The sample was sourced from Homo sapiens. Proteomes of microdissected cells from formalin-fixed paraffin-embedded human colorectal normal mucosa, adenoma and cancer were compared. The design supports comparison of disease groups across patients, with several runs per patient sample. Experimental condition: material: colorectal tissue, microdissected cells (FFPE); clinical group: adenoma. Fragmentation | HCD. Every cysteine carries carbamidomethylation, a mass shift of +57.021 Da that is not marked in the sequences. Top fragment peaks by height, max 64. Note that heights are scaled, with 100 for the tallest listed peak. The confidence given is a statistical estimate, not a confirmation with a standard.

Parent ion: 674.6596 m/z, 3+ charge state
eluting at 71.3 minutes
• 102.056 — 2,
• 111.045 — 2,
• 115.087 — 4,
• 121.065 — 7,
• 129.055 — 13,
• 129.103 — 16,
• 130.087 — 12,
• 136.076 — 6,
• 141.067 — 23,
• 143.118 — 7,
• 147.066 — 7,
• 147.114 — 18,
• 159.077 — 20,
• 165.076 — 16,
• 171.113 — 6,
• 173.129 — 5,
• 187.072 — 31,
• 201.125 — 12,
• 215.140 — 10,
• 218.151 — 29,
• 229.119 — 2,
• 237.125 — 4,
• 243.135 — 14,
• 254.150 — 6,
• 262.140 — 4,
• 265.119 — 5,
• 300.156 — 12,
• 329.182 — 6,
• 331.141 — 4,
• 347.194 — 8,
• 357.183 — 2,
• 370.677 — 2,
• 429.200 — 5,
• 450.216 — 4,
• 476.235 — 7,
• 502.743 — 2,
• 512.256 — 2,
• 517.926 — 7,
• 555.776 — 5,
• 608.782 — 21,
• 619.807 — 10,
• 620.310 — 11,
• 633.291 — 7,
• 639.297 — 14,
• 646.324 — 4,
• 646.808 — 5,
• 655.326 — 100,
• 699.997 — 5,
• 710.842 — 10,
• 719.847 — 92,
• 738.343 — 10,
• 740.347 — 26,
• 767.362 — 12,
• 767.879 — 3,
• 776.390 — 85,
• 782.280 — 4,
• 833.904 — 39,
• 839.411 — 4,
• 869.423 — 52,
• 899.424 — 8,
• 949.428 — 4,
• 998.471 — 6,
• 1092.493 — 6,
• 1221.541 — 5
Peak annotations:
147.11  y1 +K
218.15  y2 +A
347.19  y3 +E
476.24  y4 +E
639.30  y5 +Y
740.35  y6 +T
370.68  y6 2+
839.41  y7 +V
555.78  y9 2+ +RD
619.81  y10 2+ +Q
655.33  y11 2+ +A
719.85  y12 2+ +E
776.39  y13 2+ +L
833.90  y14 2+ +D
869.42  y15 2+ +A
129.10  y1-H2O
130.09  y1-NH3
201.13  y2-NH3
329.18  y3-H2O
646.32  y11-H2O 2+
646.81  y11-NH3 2+
710.84  y12-H2O 2+
767.88  y13-NH3 2+
767.36  b7-NH3
159.08  int. AD-CO
187.07  int. AD
215.14  int. LE-CO
229.12  int. DL
237.13  int. TY-CO
243.14  int. LE
265.12  int. TY
300.16  int. ADL
429.20  int. ADLE
102.06  immonium E
136.08  immonium Y
620.31  y10 2+ 13C
First choice: [+42.0106]-NKADLEAQRDVTYEEAK
Match confidence: 0.90
Mods: acetylation on the N-terminus; Elemental formula: C85H136N24O33; Precursor mass error: -6.5 ppm; Backbone bonds with an ion: 14 of 16; Source protein: Ras-related protein Rab-14 (RAB14, P61106); Protein positions: 124-140; Order taken from the database: N1-K2, R9-D10